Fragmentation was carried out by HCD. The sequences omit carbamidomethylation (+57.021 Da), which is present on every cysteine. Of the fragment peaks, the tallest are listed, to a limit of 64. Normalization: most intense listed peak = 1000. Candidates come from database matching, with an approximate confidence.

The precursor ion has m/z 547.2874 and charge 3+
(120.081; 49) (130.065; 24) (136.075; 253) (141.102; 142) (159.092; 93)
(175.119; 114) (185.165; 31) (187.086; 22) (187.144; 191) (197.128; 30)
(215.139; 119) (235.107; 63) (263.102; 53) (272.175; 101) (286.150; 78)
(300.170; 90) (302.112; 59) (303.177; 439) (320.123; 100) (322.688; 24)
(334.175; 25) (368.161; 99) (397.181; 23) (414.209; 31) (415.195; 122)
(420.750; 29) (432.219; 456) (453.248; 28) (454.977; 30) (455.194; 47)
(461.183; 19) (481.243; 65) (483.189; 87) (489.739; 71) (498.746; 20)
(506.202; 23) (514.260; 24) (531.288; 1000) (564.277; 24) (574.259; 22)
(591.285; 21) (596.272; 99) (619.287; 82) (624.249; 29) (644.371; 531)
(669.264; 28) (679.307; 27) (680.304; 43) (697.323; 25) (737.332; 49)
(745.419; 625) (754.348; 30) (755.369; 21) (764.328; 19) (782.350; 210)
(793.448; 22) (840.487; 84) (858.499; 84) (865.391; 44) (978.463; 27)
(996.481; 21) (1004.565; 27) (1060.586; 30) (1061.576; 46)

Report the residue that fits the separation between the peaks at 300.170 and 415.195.
A difference of 115.025 is observed; it matches aspartate (D), residue mass 115.027.

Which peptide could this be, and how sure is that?
IWDFGYLTLVEQR, 99%

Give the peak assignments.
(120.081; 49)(Imm-F) (130.065; 24)(?) (136.075; 253)(Imm-Y) (141.102; 142)(?) (159.092; 93)(Imm-W)
(175.119; 114)(y1) (185.165; 31)(?) (187.086; 22)(?) (187.144; 191)(LT-28 internal) (197.128; 30)(LT-18 internal)
(215.139; 119)(LT internal) (235.107; 63)(DF-28 internal) (263.102; 53)(DF internal) (272.175; 101)(a2) (286.150; 78)(y2-17)
(300.170; 90)(b2) (302.112; 59)(WD internal) (303.177; 439)(y2) (320.123; 100)(DFG internal) (322.688; 24)(y5^2+)
(334.175; 25)(GYL internal) (368.161; 99)(FGY internal) (397.181; 23)(?) (414.209; 31)(y3-18) (415.195; 122)(b3)
(420.750; 29)(y7-18^2+) (432.219; 456)(y3) (453.248; 28)(?) (454.977; 30)(?) (455.194; 47)(?)
(461.183; 19)(?) (481.243; 65)(FGYL internal) (483.189; 87)(DFGY internal) (489.739; 71)(?) (498.746; 20)(?)
(506.202; 23)(WDFG internal) (514.260; 24)(y4-17) (531.288; 1000)(y4) (564.277; 24)(?) (574.259; 22)(?)
(591.285; 21)(?) (596.272; 99)(?) (619.287; 82)(b5) (624.249; 29)(?) (644.371; 531)(y5)
(669.264; 28)(?) (679.307; 27)(?) (680.304; 43)(?) (697.323; 25)(?) (737.332; 49)(?)
(745.419; 625)(y6) (754.348; 30)(?) (755.369; 21)(y12-17^2+) (764.328; 19)(?) (782.350; 210)(b6)
(793.448; 22)(?) (840.487; 84)(y7-18) (858.499; 84)(y7) (865.391; 44)(?) (978.463; 27)(b8-18)
(996.481; 21)(b8) (1004.565; 27)(?) (1060.586; 30)(y9-18) (1061.576; 46)(?)

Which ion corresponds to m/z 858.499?
The peak at m/z 858.499 is assigned to y7, which represents the last 7 residues (LTLVEQR), charge 1+.